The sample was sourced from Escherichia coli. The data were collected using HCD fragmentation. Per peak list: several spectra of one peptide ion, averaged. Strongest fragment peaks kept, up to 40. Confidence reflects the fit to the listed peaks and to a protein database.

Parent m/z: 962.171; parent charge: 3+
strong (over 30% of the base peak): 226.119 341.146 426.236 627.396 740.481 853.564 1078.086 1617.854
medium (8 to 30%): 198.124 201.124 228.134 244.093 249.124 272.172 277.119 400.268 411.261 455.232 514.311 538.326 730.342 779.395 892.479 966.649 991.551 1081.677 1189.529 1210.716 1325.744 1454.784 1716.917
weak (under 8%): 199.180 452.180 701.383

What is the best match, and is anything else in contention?
FEPQDIPLDIVYEDEDIIIINKPR
Certainty: very high, 99%

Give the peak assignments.
272.172 (y2), 400.268 (y3), 514.311 (y4), 627.396 (y5), 740.481 (y6), 853.564 (y7), 966.649 (y8), 1081.677 (y9), 1210.716 (y10), 1325.744 (y11), 1454.784 (y12), 1617.854 (y13), 1716.917 (y14), 1078.086 (y18^2+), 277.119 (b2), 730.342 (b6), 249.124 (a2), 198.124 (int(PQ-CO)), 226.119 (int(PQ)), 228.134 (int(IN)), 244.093 (int(QD)), 341.146 (int(PQD)), 538.326 (int(PLDIV)), 701.383 (int(PLDIVY))